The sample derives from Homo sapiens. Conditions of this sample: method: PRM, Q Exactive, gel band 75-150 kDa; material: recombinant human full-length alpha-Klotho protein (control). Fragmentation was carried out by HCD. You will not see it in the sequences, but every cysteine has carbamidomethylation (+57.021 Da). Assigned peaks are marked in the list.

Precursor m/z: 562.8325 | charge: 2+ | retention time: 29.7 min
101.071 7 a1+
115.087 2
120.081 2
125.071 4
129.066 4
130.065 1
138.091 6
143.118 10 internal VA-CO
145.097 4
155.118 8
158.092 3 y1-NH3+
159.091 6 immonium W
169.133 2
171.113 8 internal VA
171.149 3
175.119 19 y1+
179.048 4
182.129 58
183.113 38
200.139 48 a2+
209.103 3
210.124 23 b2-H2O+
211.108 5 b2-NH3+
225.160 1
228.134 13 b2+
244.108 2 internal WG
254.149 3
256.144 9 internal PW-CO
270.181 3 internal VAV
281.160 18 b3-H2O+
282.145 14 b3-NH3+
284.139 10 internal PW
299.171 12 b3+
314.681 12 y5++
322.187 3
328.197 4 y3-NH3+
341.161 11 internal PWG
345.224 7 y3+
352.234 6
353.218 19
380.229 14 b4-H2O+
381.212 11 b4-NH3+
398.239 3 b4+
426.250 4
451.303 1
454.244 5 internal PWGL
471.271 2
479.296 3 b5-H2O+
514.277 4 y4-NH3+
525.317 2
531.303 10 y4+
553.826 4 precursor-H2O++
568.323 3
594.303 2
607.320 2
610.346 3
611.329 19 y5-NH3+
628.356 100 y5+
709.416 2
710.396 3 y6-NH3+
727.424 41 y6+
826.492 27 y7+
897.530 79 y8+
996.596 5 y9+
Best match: QVAVVPWGLR (very strong)
Mods: none; Chemical formula: C53H85N15O12; Mass error: +0.2 ppm; Explained intensity: 75%; Bond coverage: 8 of 9; From protein: Klotho (KL, Q9UEF7); Residues: 844-853; Taxon: Homo sapiens